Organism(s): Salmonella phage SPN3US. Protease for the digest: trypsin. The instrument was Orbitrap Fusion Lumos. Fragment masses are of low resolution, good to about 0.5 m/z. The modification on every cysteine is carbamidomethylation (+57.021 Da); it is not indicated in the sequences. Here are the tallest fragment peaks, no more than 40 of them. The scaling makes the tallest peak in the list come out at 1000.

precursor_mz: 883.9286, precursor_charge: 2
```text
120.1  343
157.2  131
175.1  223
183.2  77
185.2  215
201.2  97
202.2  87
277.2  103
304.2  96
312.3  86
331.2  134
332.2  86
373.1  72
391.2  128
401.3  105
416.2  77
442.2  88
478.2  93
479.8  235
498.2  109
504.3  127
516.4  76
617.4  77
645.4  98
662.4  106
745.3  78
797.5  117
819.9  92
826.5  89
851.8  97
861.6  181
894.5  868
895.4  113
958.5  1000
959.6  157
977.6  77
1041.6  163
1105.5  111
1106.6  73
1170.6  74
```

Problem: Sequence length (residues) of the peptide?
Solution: It contains 15 residues.

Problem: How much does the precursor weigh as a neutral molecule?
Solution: A neutral mass of 1765.843 Da follows from (m/z − 1.00728) × 2.

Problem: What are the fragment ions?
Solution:
imm(F) 120.1
a2 or y1-H2O 157.2
y1 175.1
b2 185.2
y2 or a3 304.2
b3 332.2
a4 391.2
b4-H2O 401.3
y8^2 479.8
y4 504.3
b5-NH3 516.4
b6-NH3 645.4
b6 662.4
y7 861.6
y8 958.5
y8 13C 959.6
y9 1105.5
y9 13C 1106.6

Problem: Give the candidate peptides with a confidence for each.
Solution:
1. LAFSNEM(+15.99)PPLM(+15.99)SIER (confidence 0.99)

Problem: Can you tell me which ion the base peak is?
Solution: That's y8 at m/z 958.5, in other words the last 8 residues (PPLMSIER), charge 1+.

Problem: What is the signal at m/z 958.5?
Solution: The peak at m/z 958.5 belongs to y8, i.e. the last 8 residues (PPLMSIER), charge 1+.

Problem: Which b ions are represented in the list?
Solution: b2, b3 and b6.

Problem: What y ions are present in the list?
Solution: y1, y4, y7, y8 and y9.